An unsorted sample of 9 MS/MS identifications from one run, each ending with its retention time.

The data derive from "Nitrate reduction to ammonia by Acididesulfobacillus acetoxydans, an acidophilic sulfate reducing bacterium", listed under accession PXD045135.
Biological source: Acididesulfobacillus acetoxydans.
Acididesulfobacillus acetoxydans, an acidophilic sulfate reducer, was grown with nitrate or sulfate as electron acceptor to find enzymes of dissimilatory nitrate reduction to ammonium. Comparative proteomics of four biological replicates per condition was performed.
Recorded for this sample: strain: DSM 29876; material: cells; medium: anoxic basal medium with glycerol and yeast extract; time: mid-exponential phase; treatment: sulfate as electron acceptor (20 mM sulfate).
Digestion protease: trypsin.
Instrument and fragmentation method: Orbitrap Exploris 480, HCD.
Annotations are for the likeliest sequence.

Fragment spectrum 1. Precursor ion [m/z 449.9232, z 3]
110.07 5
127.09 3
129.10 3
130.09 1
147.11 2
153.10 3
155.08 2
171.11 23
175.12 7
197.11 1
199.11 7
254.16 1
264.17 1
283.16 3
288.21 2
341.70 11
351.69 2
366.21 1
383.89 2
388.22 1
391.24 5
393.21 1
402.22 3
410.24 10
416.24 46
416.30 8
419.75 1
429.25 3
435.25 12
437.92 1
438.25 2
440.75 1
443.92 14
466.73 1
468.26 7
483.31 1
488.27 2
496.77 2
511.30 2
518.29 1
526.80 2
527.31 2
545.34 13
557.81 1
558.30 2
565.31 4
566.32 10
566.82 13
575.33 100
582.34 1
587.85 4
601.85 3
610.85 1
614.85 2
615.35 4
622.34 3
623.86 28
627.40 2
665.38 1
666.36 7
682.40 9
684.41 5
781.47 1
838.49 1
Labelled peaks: 575.33 = y9(2+) | 416.24 = y10(3+) | 623.86 = y10(2+) | 171.11 = a2 | 443.92 = prec-18(3+) | 566.82 = y9-17(2+) | 545.34 = y4 | 341.70 = y5(2+) | 566.32 = y9-18(2+) | 682.40 = y5 | 416.30 = y3 | 468.26 = int PRVD | 175.12 = y1 | 666.36 = b6 | 199.11 = b2 | 110.07 = imm(H) | 615.35 = y10-17(2+) | 402.22 = b7(2+) | 614.85 = y10-18(2+) | 526.80 = y8(2+) | 383.89 = y9(3+) | 288.21 = y2 | 254.16 = int PR | 665.38 = y5-17 | 393.21 = b7-18(2+) | 466.73 = b8(2+) | 518.29 = y8-17(2+) | 264.17 = y4-18(2+)
Putative peptide: TPPRVDHEKIR, 0.98
Probably mixed in: GRPVTGPGNRPLK (3+, m/z 450.27): 147.11 = y1 | 511.30 = b5 | 627.40 = y5 | 781.47 = y7 | 838.49 = y8
tR = 5.3 min

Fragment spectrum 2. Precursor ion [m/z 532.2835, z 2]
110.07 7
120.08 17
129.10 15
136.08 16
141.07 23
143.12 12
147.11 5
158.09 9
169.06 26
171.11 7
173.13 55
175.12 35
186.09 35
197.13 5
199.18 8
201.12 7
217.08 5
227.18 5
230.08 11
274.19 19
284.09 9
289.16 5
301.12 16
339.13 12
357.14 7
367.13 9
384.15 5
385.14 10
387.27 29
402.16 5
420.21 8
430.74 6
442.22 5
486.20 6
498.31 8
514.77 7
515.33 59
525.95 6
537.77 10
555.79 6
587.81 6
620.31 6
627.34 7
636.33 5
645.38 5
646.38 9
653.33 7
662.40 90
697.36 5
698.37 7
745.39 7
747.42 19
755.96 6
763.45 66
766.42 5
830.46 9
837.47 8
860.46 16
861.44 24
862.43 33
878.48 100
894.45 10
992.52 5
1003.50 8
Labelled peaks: 878.48 = y7 | 662.40 = y5 | 763.45 = y6 | 515.33 = y4 | 175.12 = y1 | 186.09 = b2 | 387.27 = y3 | 169.06 = b2-17 | 274.19 = y2 | 120.08 = imm(F) | 301.12 = b3 | 230.08 = int ND | 385.14 = b4-17 | 158.09 = a2 | 284.09 = b3-17 | 498.31 = y4-17 | 430.74 = y7-18(2+) | 217.08 = int DT | 992.52 = y8 | 402.16 = b4 | 384.15 = b4-18 | 645.38 = y5-17
Putative peptide: ANDTFQLVR, 0.99
Probably mixed in: AVM[Oxidation]TLLMGGR (2+, m/z 532.79): 171.11 = b2 | 289.16 = y3 | 646.38 = y6 | 747.42 = y7 | 894.45 = y8
tR = 21.2 min

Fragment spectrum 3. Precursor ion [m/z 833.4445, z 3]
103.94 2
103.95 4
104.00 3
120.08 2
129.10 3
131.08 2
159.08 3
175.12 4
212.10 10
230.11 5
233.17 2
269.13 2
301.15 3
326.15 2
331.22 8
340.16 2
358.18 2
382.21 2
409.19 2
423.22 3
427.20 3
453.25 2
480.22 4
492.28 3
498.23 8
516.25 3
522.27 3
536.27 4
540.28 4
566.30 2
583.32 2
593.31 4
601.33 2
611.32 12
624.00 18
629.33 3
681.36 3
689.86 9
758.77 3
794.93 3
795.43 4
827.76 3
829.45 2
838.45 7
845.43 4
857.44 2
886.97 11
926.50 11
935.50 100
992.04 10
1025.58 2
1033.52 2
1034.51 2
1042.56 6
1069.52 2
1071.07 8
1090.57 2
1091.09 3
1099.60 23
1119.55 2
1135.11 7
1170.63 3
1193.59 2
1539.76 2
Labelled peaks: 935.50 = y18(2+) | 1099.60 = y22(2+) | 611.32 = b8-18 | 926.50 = y18-18(2+) | 886.97 = y17(2+) | 212.10 = b3-18 | 992.04 = y19(2+) | 689.86 = y13(2+) | 331.22 = y2 | 1071.07 = y21(2+) | 498.23 = b7-18 | 838.45 = y16(2+) | 1135.11 = y23(2+) | 1042.56 = y20(2+) | 230.11 = b3 | 795.43 = y15(2+) isotope | 536.27 = y10(2+) | 175.12 = y1 | 845.43 = y8 | 1091.09 = y22-17(2+) | 794.93 = y15(2+) | 492.28 = int PPSPL | 423.22 = y8(2+) | 159.08 = b2 | 516.25 = b7 | 681.36 = y13-17(2+) | 301.15 = b4 | 827.76 = prec-17(3+) | 629.33 = b8 | 1170.63 = y24(2+) | 1090.57 = y22-18(2+) | 601.33 = a8 | 358.18 = b5 | 829.45 = y16-18(2+) | 131.08 = a2 | 340.16 = b5-18
Putative peptide: ASAAGGTLPPSPLPPLPEPGGSTDRR, 0.99
tR = 25.9 min

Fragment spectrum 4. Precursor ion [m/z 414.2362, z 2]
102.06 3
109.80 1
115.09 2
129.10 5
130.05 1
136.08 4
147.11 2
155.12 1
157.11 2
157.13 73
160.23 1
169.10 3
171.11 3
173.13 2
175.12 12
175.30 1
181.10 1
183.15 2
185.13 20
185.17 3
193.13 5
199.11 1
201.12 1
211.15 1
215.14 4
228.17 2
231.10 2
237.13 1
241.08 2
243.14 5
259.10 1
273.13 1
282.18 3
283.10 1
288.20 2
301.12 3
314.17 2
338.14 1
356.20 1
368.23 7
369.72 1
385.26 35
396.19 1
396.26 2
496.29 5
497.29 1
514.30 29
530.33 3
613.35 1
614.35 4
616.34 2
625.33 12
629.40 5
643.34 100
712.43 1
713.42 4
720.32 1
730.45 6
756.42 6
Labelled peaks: 643.34 = y5 | 157.13 = a2 | 385.26 = y3 | 514.30 = y4 | 185.13 = b2 | 175.12 = y1 | 625.33 = y5-18 | 368.23 = y3-17 | 756.42 = y6 | 496.29 = y4-18 | 243.14 = int LE | 215.14 = int LE-28 | 102.06 = imm(E) | 241.08 = int EE-18 | 314.17 = b3 | 231.10 = int EE-28 | 183.15 = int PL-28 | 288.20 = y2 | 157.11 = y1-18 | 259.10 = int EE | 211.15 = int PL
Putative peptide: ALEEPLR, 0.99
tR = 12.5 min

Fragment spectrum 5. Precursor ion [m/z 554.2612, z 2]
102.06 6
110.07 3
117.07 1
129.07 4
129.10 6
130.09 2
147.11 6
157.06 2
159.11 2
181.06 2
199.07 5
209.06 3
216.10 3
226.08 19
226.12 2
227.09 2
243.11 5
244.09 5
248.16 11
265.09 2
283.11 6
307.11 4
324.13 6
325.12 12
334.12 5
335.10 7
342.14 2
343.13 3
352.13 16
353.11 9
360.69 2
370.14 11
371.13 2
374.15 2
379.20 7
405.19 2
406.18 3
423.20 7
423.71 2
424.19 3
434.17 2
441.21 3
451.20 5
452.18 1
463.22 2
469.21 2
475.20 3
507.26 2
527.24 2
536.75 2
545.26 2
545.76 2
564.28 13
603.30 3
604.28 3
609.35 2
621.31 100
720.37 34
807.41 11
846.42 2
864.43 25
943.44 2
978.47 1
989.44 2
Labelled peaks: 621.31 = y6 | 720.37 = y7 | 864.43 = y9 | 226.08 = b2-18 | 564.28 = y5 | 807.41 = y8 | 370.14 = b4-18 | 248.16 = y2 | 379.20 = y3 | 147.11 = y1 | 283.11 = b3-18 | 129.10 = y1-18 | 102.06 = a1 | 244.09 = b2 | 243.11 = int GGQ | 604.28 = y6-17 | 603.30 = y6-18 | 216.10 = a2 | 469.21 = b5-18 | 846.42 = y9-18 | 360.69 = y7(2+) | 545.76 = prec-18(2+) isotope | 130.09 = y1-17 | 507.26 = y4 | 545.26 = prec-18(2+) | 374.15 = int GGQM | 423.71 = y9-18(2+) | 978.47 = y10
Putative peptide: ENGSVGGQMTK, 0.99
tR = 6.0 min

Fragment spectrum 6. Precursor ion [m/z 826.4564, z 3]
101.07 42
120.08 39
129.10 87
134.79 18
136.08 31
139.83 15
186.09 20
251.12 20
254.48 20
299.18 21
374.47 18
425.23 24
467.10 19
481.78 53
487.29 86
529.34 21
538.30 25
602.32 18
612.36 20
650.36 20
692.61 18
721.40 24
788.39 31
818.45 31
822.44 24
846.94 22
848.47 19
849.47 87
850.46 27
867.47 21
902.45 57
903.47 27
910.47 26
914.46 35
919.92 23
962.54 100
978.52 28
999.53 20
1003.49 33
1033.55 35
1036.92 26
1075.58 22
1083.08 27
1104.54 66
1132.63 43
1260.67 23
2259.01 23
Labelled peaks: 962.54 = b9 | 849.47 = b8 | 129.10 = y1-18 | 487.29 = y5 | 1104.54 = y10 | 902.45 = y8 | 481.78 = b9(2+) | 101.07 = imm(Q) | 1003.49 = y9 | 788.39 = y7 | 721.40 = b7 | 425.23 = b8(2+) | 650.36 = b6 | 186.09 = int GQ | 602.32 = y6
Putative peptide: LSHAQLAQIIGQITTNWDPATAK, 0.90
tR = 43.7 min

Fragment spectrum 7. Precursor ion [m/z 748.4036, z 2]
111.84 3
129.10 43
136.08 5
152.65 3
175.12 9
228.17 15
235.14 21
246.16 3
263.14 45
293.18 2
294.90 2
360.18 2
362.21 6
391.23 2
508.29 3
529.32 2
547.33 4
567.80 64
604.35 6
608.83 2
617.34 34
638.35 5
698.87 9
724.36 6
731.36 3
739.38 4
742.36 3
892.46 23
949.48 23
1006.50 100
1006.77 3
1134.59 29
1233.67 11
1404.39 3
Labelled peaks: 1006.50 = y10 | 567.80 = y11(2+) | 263.14 = b2 | 617.34 = y12(2+) | 1134.59 = y11 | 949.48 = y9 | 892.46 = y8 | 235.14 = a2 | 228.17 = int VK | 1233.67 = y12 | 175.12 = y1 | 698.87 = y13(2+) | 724.36 = y6 | 362.21 = b3 | 604.35 = b6 | 136.08 = imm(Y) | 547.33 = b5 | 508.29 = y4 | 246.16 = y2 | 391.23 = int YVK | 529.32 = b5-18 | 608.83 = y12-17(2+)
Putative peptide: VYVKGGPASEYVAR, 0.99
tR = 13.2 min

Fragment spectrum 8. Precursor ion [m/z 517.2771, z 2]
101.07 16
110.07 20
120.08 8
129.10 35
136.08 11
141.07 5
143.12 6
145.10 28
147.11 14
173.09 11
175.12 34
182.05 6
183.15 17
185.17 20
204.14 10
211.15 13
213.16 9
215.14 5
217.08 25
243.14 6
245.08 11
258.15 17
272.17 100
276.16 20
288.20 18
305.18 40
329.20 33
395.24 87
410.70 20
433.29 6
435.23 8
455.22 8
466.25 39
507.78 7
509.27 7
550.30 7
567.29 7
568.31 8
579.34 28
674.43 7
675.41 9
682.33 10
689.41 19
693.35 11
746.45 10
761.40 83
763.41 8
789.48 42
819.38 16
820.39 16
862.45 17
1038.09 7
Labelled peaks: 395.24 = y7(2+) | 789.48 = y7 | 466.25 = y4 | 175.12 = y1 | 329.20 = y3 | 579.34 = y5 | 217.08 = a2 | 110.07 = imm(H) | 245.08 = b2 | 455.22 = b4
Putative peptide: DEPLLHPGR, 0.99
tR = 12.5 min

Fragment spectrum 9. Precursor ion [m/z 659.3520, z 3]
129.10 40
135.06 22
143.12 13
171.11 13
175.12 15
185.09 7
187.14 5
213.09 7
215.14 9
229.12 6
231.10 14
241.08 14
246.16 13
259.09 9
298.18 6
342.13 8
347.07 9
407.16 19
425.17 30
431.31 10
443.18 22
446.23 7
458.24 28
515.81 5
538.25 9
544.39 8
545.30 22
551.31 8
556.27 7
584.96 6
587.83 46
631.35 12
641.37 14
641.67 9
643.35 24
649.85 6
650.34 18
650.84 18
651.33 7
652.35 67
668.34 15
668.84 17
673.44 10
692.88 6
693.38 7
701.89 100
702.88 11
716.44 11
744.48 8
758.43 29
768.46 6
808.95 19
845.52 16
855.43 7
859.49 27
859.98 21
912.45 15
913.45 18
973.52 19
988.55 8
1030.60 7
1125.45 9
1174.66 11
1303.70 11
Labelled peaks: 701.89 = y13(2+) | 652.35 = y12(2+) | 587.83 = y11(2+) | 758.43 = y14(2+) | 643.35 = y12-18(2+) | 443.18 = b4-18 | 808.95 = y15(2+) | 845.52 = y7 | 175.12 = y1 | 241.08 = b2-18 | 231.10 = a2 | 1174.66 = y11 | 1303.70 = y12 | 431.31 = y3 | 673.44 = y5 | 215.14 = int TI | 259.09 = b2 | 744.48 = y6 | 342.13 = b3-18 | 544.39 = y4 | 1030.60 = y9 | 693.38 = y13-17(2+) | 556.27 = b5-18 | 692.88 = y13-18(2+) | 229.12 = int VE | 515.81 = y9(2+) | 187.14 = int TI-28
Putative peptide: EETTIVEGSGQTAEIKKR, 0.99
tR = 9.6 min